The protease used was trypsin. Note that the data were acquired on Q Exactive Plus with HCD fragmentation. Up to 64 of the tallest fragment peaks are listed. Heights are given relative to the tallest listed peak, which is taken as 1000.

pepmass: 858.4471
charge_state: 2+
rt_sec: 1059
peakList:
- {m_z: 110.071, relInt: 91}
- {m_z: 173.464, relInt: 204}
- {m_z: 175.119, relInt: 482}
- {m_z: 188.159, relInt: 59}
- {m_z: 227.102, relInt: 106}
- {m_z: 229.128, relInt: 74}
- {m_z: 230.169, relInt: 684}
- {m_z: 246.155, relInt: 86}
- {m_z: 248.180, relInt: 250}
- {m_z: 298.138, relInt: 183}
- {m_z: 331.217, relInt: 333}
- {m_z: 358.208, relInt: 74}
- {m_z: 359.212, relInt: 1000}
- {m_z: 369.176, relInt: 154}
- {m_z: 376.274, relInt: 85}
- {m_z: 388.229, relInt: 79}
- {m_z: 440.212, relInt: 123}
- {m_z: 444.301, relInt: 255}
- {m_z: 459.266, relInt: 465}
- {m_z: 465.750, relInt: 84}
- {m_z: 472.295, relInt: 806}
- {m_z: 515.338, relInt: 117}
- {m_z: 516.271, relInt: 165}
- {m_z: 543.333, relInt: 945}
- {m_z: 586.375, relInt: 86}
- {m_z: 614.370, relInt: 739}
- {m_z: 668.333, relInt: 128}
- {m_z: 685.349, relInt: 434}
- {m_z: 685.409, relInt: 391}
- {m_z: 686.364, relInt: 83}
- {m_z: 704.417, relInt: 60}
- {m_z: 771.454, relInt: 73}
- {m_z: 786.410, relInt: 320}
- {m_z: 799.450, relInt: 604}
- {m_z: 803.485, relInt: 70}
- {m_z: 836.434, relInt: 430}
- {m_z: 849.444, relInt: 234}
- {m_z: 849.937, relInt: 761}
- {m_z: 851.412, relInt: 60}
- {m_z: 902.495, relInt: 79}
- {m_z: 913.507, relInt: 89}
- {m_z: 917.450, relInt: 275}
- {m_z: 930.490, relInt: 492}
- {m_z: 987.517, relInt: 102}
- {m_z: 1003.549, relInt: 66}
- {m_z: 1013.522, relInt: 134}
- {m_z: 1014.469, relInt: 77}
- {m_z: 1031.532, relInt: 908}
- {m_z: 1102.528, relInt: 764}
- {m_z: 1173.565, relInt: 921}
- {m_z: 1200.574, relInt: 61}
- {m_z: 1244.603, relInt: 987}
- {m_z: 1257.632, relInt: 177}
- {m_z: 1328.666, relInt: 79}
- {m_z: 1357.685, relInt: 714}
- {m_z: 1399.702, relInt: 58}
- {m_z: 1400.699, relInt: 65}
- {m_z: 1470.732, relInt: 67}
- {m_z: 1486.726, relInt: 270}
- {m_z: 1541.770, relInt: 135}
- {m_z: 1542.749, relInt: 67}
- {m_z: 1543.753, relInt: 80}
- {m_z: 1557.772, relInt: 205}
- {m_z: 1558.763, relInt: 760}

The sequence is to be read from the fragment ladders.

Since the precursor at m/z 858.4471 has charge 2+, its neutral mass is 1714.880 Da.

y ions, from the C-terminus, starting at water plus a proton (19.018):
y1 175.119: +156.101 = R
y2 246.155: +71.036 = A
y4 388.229: +142.074 = a mass that would fit A + A
y5 459.266: +71.037 = A
y ion 786.410: +327.144 = a gap, left open
y ion 917.450: +131.040 = M
y ion 1102.528: +185.078 = maybe A + N, or G + Q; order not shown
y ion 1173.565: +71.037 = A
y ion 1244.603: +71.038 = A
y ion 1357.685: +113.082 = L/I
Delta (MH+ - last y): 358.20 = E with the terminal +229.16

b-ion series, N-terminus onward, starting at 1.007 (a proton):
b1 359.212: +358.205 = E with the terminal +229.16
b2 472.295: +113.083 = L/I
b3 543.333: +71.038 = A
b4 614.370: +71.037 = A
b5 685.409: +71.039 = A
b6 799.450: +114.041 = N
b7 930.490: +131.040 = M
b8 1031.532: +101.042 = T
b10 1257.632: +226.100 = maybe E + P; order not shown
b11 1328.666: +71.034 = A
b12 1399.702: +71.036 = A
b13 1470.732: +71.030 = A
b14 1541.770: +71.038 = A
The gap from the last b ion to the whole peptide (MH+, less water) is 156.11, which corresponds to R

Sequence with mass gaps: [TMT6plex]-ELAAANMT<226.100>AAAAR. Each L may be isoleucine.

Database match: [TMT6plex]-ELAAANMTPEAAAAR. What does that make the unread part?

226.100 Da is PE, whose residues add up to 226.095.
Total: 1714.888 Da calculated, 1714.880 Da from the precursor.

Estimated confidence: high, 99%
Ions assigned: 359.212 is b1+, 1244.603 is y13+, 543.333 is b3+, 1173.565 is y12+, 1031.532 is b8+, 472.295 is b2+, 1102.528 is y11+, 849.937 is prec-NH3++, 614.370 is b4+, 1357.685 is y14+, 230.169 is whole tag, 799.450 is b6+, 930.490 is b7+, 175.119 is y1+, 459.266 is y5+, 685.409 is b5+, 331.217 is a1+, 786.410 is y8+, 917.450 is y9+, 444.301 is a2+, 849.444 is prec-H2O++, 298.138 is internal-PEA, 1257.632 is b10+, 369.176 is internal-PEAA, 1541.770 is b14+, 1013.522 is b8-H2O+, 668.333 is y7-NH3+, 440.212 is internal-PEAAA, 515.338 is a3+, 227.102 is internal-PE, 246.155 is y2+, 586.375 is a4+, 1328.666 is b11+, 388.229 is y4+, 902.495 is a7+, 1014.469 is y10-NH3+, 229.128 is y2-NH3+, 771.454 is a6+, 1470.732 is b13+, 1003.549 is a8+, 1400.699 is b12+ M+1, 1399.702 is b12+